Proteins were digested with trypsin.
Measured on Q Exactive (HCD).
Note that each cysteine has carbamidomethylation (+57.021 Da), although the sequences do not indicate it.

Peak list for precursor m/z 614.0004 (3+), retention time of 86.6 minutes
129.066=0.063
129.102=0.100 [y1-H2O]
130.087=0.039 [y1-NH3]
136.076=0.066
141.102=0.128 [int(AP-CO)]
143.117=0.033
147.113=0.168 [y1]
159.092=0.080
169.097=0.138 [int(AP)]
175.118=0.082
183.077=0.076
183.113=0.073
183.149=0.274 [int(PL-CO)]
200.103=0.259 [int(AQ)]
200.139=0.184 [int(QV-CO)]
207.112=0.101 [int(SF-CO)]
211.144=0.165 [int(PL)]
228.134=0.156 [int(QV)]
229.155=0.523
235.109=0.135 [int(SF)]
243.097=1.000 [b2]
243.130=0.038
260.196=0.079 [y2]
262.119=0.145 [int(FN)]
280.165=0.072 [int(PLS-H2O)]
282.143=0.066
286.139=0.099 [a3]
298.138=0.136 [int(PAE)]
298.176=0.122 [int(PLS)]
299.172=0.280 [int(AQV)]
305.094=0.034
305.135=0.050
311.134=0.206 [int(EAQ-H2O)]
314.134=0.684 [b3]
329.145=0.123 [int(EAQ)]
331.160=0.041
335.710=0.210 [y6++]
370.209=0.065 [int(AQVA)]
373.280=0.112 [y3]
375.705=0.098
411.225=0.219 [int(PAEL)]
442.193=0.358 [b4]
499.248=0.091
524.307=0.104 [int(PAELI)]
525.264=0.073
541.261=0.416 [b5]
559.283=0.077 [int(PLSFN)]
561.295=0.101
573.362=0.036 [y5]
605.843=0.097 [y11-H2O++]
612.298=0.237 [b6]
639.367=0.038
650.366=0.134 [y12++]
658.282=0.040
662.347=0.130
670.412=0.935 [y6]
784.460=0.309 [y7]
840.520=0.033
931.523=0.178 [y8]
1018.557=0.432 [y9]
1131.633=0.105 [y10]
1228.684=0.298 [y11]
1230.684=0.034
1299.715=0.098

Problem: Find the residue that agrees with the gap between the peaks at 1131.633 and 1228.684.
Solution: The peaks are 97.051 apart, matching proline (P) with residue mass 97.053.

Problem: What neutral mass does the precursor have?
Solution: Neutral mass: 1838.979 Da; formula: (m/z − 1.00728) × 3.

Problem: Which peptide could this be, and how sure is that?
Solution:
#1 [Acetyl]-AEAQVAPLSFNPAELIK 0.99

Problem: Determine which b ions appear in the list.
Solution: b2, b3, b4, b5 and b6.

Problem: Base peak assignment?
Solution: The identity of the m/z 243.097 peak is b2: the first 2 residues (AE), charge 1+.